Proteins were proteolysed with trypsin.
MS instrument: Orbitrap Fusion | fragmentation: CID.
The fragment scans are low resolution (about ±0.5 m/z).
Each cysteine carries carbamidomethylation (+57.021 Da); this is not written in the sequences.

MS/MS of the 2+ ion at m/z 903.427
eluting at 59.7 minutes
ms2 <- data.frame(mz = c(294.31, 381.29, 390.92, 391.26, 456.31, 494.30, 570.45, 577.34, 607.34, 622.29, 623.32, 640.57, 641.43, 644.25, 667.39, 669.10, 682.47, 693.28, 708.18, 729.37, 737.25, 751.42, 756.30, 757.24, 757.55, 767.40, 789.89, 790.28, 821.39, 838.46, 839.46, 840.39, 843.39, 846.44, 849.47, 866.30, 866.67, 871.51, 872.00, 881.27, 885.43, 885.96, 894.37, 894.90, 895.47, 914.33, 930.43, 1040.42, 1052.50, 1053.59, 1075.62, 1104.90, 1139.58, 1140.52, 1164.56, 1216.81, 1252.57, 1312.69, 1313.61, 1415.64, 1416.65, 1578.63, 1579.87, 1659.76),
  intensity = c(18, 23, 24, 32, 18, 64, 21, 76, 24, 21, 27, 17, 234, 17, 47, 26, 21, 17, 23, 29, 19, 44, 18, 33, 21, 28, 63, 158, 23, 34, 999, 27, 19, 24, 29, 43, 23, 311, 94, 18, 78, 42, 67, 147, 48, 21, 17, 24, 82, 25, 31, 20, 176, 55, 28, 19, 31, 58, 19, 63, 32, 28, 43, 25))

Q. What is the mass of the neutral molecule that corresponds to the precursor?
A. 1804.839 Da, which is the difference m/z − 1.00728 multiplied by 2.

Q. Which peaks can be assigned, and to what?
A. 494.30 y4, 623.32 y5, 751.42 y6, 1052.50 y9, 1139.58 y10, 570.45 y10^2, 1252.57 y11, 1415.64 y12, 1578.63 y13, 790.28 y13^2, 846.44 y14^2, 391.26 b3, 667.39 b5, 1312.69 b11, 1659.76 b14, 849.47 y7-NH3, 1053.59 y9 iso1, 1140.52 y10 iso1, 1313.61 b11 iso1, 1416.65 y12 iso1

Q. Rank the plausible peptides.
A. NIYYISGEDKESLM[+15.9949]K
Estimated probability: 99%

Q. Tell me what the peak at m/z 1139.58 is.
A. The signal at m/z 1139.58 corresponds to y10, namely the last 10 residues (SGEDKESLMK), charge 1+.

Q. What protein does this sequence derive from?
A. Histidine kinase/HSP90-like ATPase domain-containing protein (AB1Y20_016656, A0AB34ICA3), residues 545 to 559.

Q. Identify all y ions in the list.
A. y4, y5, y6, y9, y10, y11, y12, y13 and y14.

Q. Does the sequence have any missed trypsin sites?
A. Total missed: 1 (after K10).